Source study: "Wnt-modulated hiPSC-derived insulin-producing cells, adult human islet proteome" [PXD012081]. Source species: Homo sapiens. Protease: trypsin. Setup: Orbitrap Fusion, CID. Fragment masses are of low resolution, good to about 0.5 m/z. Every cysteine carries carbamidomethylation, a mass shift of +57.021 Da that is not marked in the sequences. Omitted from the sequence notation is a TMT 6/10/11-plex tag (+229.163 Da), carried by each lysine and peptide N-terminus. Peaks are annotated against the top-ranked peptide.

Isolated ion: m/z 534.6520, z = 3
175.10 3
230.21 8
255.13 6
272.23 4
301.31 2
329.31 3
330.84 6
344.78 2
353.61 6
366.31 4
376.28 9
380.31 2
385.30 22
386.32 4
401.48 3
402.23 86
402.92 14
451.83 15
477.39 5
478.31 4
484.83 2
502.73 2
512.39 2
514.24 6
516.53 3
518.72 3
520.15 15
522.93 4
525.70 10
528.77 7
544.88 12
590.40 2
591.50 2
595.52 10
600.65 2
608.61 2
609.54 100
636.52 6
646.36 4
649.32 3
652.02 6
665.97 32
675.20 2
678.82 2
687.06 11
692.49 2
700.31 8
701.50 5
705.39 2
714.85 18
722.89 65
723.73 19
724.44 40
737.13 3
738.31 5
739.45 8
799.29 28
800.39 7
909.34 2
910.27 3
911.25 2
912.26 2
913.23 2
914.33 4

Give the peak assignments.
175.10: y1, 272.23: y2, 385.30: y3, 514.24: y4, 700.31: y5, 799.29: y6, 914.33: y7, 636.52: y8²⁺, 402.23: b3²⁺, 451.83: b4²⁺, 544.88: b5²⁺, 609.54: b6²⁺, 665.97: b7²⁺, 714.85: b8²⁺, 255.13: y2-NH3, 386.32: y3 M+1, 701.50: y5 M+1, 800.39: y6 M+1

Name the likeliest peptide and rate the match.
1. TKDVWEIPR (confidence 99%)

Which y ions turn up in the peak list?
y1, y2, y3, y4, y5, y6, y7 and y8.

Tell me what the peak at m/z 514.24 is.
That's y4 at m/z 514.24, in other words the last 4 residues (EIPR), charge 1+.

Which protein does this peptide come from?
Tyrosine-protein kinase Fyn (FYN, P06241), residues 260 to 268.

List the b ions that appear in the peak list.
b3, b4, b5, b6, b7 and b8.